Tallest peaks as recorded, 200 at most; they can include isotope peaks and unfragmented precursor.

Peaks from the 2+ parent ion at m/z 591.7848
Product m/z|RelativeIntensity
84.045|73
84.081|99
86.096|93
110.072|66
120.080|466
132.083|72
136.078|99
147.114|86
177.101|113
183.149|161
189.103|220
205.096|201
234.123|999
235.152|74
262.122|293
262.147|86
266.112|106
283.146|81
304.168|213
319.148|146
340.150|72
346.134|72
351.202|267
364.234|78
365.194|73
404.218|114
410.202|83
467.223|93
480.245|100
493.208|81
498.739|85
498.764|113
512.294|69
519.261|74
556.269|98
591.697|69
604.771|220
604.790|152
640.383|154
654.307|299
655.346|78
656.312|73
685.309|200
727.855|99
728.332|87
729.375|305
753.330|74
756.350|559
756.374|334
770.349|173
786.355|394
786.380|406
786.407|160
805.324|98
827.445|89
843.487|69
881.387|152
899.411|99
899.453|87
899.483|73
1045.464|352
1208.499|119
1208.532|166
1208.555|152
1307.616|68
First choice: EGPITEDFFK
Est. probability: 99%
PTMs: none; Molecular formula: C55H79N11O18; Calculated mass: 1181.5605 Da; Error: -4.6 ppm; Explained intensity: 18%; Backbone bonds with an ion: 6 of 9; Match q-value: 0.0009; Order taken from the database: E1-G2, D7-F9
Interpreted peaks:
mz,ion
84.045,Imm-E-H2O
84.081,Imm-K-NH3
86.096,Imm-L/I
120.080,Imm-F
147.114,y1
266.112,b3-H2O
480.245,b5-H2O
498.764,y8^2
556.269,y4
685.309,y5
786.355,y6
899.453,y7

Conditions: The analysed material came from Homo sapiens. enzyme=trypsin. The mass spectrometer used for acquisition was TripleTOF 5600.